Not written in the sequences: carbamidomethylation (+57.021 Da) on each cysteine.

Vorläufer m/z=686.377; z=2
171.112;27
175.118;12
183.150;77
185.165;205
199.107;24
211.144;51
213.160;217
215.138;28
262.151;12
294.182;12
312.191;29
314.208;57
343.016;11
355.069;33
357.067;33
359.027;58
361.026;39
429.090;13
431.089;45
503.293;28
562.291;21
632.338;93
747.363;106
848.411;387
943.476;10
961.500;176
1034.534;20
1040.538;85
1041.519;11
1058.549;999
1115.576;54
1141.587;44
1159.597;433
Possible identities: {"VITPLTDEQLSR": "confident, 99%"}
Calculated mass: 1370.7405 Da | Share of listed intensity explained: 90% | Bond coverage: 9 of 11 | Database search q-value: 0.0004 | Source protein: Zinc finger CCHC domain-containing protein 4 (LOC113501785, A0A7E5WEI0) | Residues: 132-143 | Protein's organism: Trichoplusia ni | Precursor neutral mass: 1370.739 Da | Stretches of unproven order: V1-I2, Q9-L10
Marked peaks:
* 171.112 = TP-28 internal
* 175.118 = y1
* 183.150 = PL-28 internal
* 185.165 = a2
* 199.107 = TP internal
* 211.144 = PL internal
* 213.160 = b2
* 215.138 = IT internal
* 262.151 = y2
* 294.182 = ITP-18 internal
* 312.191 = ITP internal
* 314.208 = b3
* 503.293 = y4
* 632.338 = y5
* 747.363 = y6
* 848.411 = y7
* 961.500 = y8
* 1040.538 = y9-18
* 1041.519 = y9-17
* 1058.549 = y9
* 1141.587 = y10-18
* 1159.597 = y10

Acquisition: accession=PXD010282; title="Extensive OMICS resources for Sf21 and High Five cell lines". Species in the dataset: Spodoptera frugiperda and Trichoplusia ni. Sample details: strain: High Five; material: cells; extract: tryptic peptides, high pH reversed-phase prefractionated; method: MaxQuant Andromeda peak list, HCD FTMS. Protein digestion was performed with trypsin. Fragment peaks have been charge-reduced to 1+ wherever their charge could be determined.